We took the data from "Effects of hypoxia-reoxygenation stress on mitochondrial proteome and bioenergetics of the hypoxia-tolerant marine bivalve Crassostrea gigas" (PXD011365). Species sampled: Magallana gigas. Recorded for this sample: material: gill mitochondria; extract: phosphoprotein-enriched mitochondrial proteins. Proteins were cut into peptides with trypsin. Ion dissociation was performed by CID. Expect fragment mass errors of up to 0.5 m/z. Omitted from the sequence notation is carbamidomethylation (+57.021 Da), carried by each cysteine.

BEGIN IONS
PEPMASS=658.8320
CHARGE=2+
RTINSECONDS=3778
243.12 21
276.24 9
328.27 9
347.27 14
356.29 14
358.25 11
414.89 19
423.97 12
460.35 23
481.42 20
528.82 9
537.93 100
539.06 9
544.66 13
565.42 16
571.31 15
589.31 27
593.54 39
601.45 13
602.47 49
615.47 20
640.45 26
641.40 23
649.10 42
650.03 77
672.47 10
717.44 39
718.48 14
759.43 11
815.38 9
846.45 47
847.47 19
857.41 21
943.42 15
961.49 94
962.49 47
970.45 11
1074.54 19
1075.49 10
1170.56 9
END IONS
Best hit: [Acetyl]-AEIDEKELAEK 99%
Modifications: acetylation on the N-terminus
Elemental formula: C56H93N13O23
Calculated monoisotopic mass: 1315.6507 Da
Mass error: -1.0 ppm
Explained intensity: 78%
Backbone bonds with an ion: 10 of 10
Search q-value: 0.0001
Fragment matches: 537.93 y(9)++ | 961.49 y(8) | 650.03 prec-H2O++ | 602.47 y(10)++ | 846.45 y(7) | 962.49 y(8) M+1 | 717.44 y(6) | 593.54 y(10)-H2O++ | 589.31 y(5) | 460.35 y(4) | 857.41 b(7) | 243.12 b(2) | 481.42 y(8)++ | 414.89 y(7)-H2O++ | 1074.54 y(9) | 847.47 y(7) M+1 | 571.31 y(5)-H2O | 356.29 b(3) | 718.48 y(6) M+1 | 347.27 y(3) | 423.97 y(7)++ | 970.45 b(8) | 1075.49 y(9) M+1 | 528.82 y(9)-H2O++ | 1170.56 b(10) | 328.27 a(3) | 276.24 y(2)